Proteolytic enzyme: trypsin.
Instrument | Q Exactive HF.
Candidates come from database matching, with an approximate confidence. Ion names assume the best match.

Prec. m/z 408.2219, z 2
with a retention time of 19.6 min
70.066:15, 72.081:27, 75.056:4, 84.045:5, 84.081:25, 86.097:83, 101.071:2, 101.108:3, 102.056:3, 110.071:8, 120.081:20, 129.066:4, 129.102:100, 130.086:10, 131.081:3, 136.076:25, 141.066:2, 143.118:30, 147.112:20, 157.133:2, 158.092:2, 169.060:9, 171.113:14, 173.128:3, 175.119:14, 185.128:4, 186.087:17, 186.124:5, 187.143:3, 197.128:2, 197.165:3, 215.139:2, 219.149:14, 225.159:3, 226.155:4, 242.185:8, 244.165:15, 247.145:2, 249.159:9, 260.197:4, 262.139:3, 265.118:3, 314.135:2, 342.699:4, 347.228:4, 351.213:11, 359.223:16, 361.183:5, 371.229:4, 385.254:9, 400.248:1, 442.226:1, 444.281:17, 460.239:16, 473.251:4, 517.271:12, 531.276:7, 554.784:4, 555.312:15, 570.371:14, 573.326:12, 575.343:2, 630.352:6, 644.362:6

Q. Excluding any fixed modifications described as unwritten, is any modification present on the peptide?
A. No reportable modification.

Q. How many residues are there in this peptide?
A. The peptide has 8 residues.

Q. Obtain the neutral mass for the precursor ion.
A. Neutral mass = 2 × (m/z − 1.00728) = 814.429 Da.

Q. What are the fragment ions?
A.
mz,ion
86.097,imm(L/I)
72.081,imm(V)
186.087,b2
175.119,y1
517.271,y5
169.060,b2-NH3
630.352,y6
361.183,y3
84.045,imm(E-H2O)
102.056,imm(E)
101.071,imm(Q)
158.092,a2

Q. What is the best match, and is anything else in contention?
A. GQLGVGER (90%)
Probably mixed in: LKEPSLK (2+, m/z 407.75): y1 147.112, b2 242.185, y2 260.197, y3 347.228, b3 371.229, y4 444.281, b5 555.312, y5 573.326